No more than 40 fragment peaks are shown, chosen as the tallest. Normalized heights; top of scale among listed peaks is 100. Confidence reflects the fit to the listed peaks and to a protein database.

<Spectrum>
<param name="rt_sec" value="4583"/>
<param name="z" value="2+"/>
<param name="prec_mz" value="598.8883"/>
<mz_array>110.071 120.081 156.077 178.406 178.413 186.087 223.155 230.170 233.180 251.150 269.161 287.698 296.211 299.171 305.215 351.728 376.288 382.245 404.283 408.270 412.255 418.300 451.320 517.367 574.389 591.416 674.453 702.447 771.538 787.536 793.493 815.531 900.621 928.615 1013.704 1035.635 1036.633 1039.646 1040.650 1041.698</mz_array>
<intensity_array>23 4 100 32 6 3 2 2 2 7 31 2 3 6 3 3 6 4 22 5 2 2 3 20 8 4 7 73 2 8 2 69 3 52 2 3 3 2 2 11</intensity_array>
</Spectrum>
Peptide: (+304.21)-VIGQLLLH
Chance of being right: 0.99
Formula: C50[13C]7H98N12[15N]2O13; Matched intensity: 85%; Bond coverage: 7 of 7; From protein: E3 ubiquitin-protein ligase RNF149 (RNF149, Q8NC42); Protein positions: 246-253; Precursor neutral mass: 1195.762 Da; Specificity: one end was not made by the enzyme; Stretches of unproven order: none
Fragment assignments: {"y1": 156.077, "y2": 269.161, "y3": 382.245, "y7": 793.493, "b1": 404.283, "b2": 517.367, "b3": 574.389, "b4": 702.447, "b5": 815.531, "b6": 928.615, "b7": 1041.698, "y2-18": 251.150, "a1": 376.288, "a4": 674.453, "a5": 787.536, "a6": 900.621, "a7": 1013.704, "internal GQ": 186.087, "internal IGQ": 299.171, "internal IGQL": 412.255, "imm(H)": 110.071, "intact tag": 305.215}

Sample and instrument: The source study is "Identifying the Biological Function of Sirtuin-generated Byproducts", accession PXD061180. Organism(s): Homo sapiens. The sample: strain: HCT116; material: cell lysate; extract: soluble fraction after 48-58 °C heat gradient; multiplexed treatments: water control, O-acetyl-ADP-ribose, ADP-ribose, nicotinamide, NAD, AMP (1 mM each). The digestion used trypsin. MS2 spectra: HCD, acquired on Orbitrap Fusion Lumos.